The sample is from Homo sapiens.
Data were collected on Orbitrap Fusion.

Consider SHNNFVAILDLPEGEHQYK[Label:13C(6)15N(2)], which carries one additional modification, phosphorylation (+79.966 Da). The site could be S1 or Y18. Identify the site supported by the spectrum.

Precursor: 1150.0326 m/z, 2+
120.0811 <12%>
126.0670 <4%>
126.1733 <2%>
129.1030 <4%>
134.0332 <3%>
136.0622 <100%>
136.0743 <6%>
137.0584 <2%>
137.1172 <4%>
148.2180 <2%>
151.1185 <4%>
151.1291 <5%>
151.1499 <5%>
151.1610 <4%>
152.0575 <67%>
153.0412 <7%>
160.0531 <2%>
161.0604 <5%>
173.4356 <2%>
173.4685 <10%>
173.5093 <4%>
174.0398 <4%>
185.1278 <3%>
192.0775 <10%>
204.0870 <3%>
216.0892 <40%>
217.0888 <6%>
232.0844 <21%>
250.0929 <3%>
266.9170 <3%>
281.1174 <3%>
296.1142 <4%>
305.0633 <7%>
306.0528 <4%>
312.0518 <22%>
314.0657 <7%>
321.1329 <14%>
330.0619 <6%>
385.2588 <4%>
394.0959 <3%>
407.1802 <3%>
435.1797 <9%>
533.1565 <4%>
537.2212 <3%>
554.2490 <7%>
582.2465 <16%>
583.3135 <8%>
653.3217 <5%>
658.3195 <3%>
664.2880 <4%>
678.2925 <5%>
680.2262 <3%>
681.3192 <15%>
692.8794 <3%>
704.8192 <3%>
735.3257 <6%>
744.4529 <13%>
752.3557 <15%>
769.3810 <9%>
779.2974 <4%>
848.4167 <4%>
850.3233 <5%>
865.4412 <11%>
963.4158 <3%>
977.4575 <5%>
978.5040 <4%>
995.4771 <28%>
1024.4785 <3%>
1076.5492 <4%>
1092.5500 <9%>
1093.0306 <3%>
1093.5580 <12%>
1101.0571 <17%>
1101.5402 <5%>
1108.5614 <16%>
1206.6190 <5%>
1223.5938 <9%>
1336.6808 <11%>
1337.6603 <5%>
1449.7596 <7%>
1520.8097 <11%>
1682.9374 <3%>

With the modification at S1, the peptide reads S[Phospho]HNNFVAILDLPEGEHQYK[Label:13C(6)15N(2)]. A modification at S1 accounts for y8 at 995.4771, y9 at 1108.5614 and y11 at 1336.6808, whereas one at Y18 does not.

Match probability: 99%
Matched peaks: 120.0811 = Imm-F | 136.0743 = Imm-Y | 137.1172 = y1-H2O | 305.0633 = b2 | 321.1329 = b3-H3PO4 | 435.1797 = b4-H3PO4 | 533.1565 = b4 | 582.2465 = b5-H3PO4 | 583.3135 = y4 | 678.2925 = int(PEGEHQ) | 680.2262 = b5 | 681.3192 = b6-H3PO4 | 752.3557 = b7-H3PO4 | 769.3810 = y6 | 779.2974 = b6 | 850.3233 = b7 | 865.4412 = b8-H3PO4 | 963.4158 = b8 | 977.4575 = y8-H2O | 995.4771 = y8 | 1093.5580 = b10-H3PO4 | 1101.0571 = precursor-H3PO4^2+ | 1108.5614 = y9 | 1223.5938 = y10 | 1336.6808 = y11 | 1449.7596 = y12 | 1520.8097 = y13